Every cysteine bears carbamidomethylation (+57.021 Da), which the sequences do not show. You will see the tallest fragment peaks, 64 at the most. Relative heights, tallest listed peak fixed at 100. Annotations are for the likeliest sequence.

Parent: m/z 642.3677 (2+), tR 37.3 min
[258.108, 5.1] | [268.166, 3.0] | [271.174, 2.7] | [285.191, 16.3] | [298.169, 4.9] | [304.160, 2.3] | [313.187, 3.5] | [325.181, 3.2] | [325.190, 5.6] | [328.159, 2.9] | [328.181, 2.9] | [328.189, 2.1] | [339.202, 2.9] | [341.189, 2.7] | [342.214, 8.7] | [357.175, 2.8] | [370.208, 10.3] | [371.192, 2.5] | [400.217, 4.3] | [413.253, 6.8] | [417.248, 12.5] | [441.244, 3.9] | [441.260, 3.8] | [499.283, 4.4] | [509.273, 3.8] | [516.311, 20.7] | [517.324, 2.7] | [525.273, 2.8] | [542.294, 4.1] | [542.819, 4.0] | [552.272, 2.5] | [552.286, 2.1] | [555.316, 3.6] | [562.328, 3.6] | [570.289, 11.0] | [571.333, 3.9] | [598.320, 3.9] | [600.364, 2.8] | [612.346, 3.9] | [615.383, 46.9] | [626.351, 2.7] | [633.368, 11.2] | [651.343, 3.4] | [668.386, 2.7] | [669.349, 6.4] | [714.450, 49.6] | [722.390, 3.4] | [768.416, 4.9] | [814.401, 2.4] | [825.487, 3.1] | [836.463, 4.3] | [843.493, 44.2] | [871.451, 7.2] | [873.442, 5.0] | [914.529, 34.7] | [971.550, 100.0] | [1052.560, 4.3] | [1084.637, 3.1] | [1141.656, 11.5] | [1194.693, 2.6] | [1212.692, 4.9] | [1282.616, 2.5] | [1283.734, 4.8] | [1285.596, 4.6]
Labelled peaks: int(GAE) at 258.108, a4 at 285.191, y2 at 304.160, b4 at 313.187, a5 at 342.214, int(GAEV) at 357.175, b5 at 370.208, int(LGAE) at 371.192, y3-NH3 at 400.217, a6 at 413.253, y3 at 417.248, b6 at 441.244, y4-NH3 at 499.283, y4 at 516.311, a7 at 542.294, y10(2+) at 542.819, b7-H2O at 552.272, y11-H2O(2+) at 562.328, b7 at 570.289, y11(2+) at 571.333, y5 at 615.383, prec-H2O(2+) at 633.368, b8-H2O at 651.343, b8 at 669.349, y6 at 714.450, b9 at 768.416, y7-H2O at 825.487, y7 at 843.493, y8 at 914.529, y9 at 971.550, y10 at 1084.637, y11 at 1141.656, y12-H2O at 1194.693, y12 at 1212.692, prec at 1283.734
Peptide matches:
1. AAGLGAEVVVLER: secure
PTMs: none; Chemical formula: C56H98N16O18; Explained intensity: 82%; Bonds covered: 11 of 12; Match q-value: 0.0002; Protein match: Alanine dehydrogenase (CCNA_03689, A0A0H3CC84); Organism: Caulobacter vibrioides; Measured neutral mass: 1282.721 Da

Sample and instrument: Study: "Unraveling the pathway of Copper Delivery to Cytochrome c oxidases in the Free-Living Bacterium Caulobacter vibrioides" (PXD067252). The analysed material came from Caulobacter vibrioides NA1000. Experimental condition: strain: NA1000; material: whole cells. Proteolytic enzyme: trypsin. Run on timsTOF Pro.